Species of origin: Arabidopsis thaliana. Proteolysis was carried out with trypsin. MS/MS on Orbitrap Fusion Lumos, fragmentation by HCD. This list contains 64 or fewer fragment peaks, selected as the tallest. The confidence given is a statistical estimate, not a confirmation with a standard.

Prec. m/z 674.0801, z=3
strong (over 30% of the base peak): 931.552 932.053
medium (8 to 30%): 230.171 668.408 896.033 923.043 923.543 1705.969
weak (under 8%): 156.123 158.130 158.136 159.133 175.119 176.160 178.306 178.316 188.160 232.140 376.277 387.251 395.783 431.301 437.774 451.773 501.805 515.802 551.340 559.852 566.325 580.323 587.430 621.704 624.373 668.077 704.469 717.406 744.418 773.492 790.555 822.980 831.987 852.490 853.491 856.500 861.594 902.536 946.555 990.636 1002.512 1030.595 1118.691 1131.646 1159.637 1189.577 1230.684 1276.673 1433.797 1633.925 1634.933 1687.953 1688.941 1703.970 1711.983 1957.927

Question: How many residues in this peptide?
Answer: 10 amino acid residues.

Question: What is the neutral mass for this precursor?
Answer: From (m/z − 1.00728) × 3 we get 2019.218 Da.

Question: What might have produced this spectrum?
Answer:
- [TMT6plex]-K[TMT6plex]GEEQEAGK[TMT6plex]K[TMT6plex] - very high

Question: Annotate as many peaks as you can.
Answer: 230.171 tag ion, 668.408 parent-17^3, 431.301 y4^2, 376.277 y1, 580.323 b6^2, 587.430 b1, 668.077 parent-18^3, 861.594 y4, 717.406 y9^2, 1159.637 b6, 790.555 y3, 822.980 b9^2, 451.773 b4^2, 515.802 b5^2, 559.852 y6^2, 773.492 b3, 990.636 y5, 1030.595 b5, 395.783 y3^2, 902.536 b4, 1118.691 y6, 387.251 b3^2, 624.373 y7^2, 1433.797 y9, 1230.684 b7, 551.340 y6-17^2, 1131.646 a6

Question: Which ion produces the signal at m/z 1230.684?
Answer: At m/z 1230.684 the ion is b7, which denotes the first 7 residues (KGEEQEA), charge 1+.

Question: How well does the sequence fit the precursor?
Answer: Compared with the calculated m/z (674.0785), the error amounts to +2.4 ppm.

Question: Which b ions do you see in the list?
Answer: b1, b3, b4, b5, b6, b7 and b9.